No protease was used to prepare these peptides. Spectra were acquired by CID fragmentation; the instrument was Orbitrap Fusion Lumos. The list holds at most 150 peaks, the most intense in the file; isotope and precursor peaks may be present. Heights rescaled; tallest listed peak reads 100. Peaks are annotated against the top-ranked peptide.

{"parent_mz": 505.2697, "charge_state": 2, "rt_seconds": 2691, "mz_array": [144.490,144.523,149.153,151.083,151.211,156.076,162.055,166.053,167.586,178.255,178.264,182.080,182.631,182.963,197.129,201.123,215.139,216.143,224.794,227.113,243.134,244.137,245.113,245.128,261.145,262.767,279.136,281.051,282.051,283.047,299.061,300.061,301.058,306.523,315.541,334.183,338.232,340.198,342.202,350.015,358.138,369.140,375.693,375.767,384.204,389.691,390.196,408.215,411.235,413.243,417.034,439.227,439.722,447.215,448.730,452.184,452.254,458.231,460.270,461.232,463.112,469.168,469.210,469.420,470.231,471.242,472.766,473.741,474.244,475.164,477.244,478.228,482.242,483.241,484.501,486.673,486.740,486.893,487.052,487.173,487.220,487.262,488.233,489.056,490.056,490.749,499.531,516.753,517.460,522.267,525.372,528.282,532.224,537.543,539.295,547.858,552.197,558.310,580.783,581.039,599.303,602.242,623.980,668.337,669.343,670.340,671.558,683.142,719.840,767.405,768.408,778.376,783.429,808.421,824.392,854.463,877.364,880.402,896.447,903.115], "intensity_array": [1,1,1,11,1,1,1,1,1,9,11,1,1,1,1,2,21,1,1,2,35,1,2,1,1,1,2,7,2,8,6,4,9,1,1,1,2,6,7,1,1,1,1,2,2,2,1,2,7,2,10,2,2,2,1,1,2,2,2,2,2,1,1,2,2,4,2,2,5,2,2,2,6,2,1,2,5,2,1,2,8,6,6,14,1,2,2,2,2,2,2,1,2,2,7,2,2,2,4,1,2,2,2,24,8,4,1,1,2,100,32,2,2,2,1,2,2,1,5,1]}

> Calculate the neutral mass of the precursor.
(m/z − 1.00728) × 2 = 1008.525 Da.

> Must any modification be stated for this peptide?
The answer is no.

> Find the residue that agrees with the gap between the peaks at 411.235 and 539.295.
The residue mass of glutamine (Q) is 128.059, which matches the gap of 128.060.

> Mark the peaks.
156.076 y1; 227.113 y2; 340.198 y3; 411.235 y4; 539.295 y5; 668.337 y6; 767.405 y7; 384.204 y7 2+; 896.447 y8; 448.730 y8 2+; 243.134 b2; 342.202 b3; 471.242 b4; 599.303 b5; 783.429 b7; 854.463 b8; 522.267 y5-NH3; 375.693 y7-NH3 2+; 439.722 y8-H2O 2+; 215.139 a2; 216.143 a2 13C; 244.137 b2 13C; 669.343 y6 13C; 670.340 y6 13C2; 768.408 y7 13C

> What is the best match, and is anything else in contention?
IEVEQALAH 0.99

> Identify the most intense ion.
The ion y7 accounts for m/z 767.405: the last 7 residues (VEQALAH), charge 1+.

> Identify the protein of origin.
Mitogen-activated protein kinase 1 (MAPK1, P28482), residues 302 to 310.

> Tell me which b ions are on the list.
b2, b3, b4, b5, b7 and b8.

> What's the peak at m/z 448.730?
The signal at m/z 448.730 corresponds to y8 2+, namely the last 8 residues (EVEQALAH), charge 2+.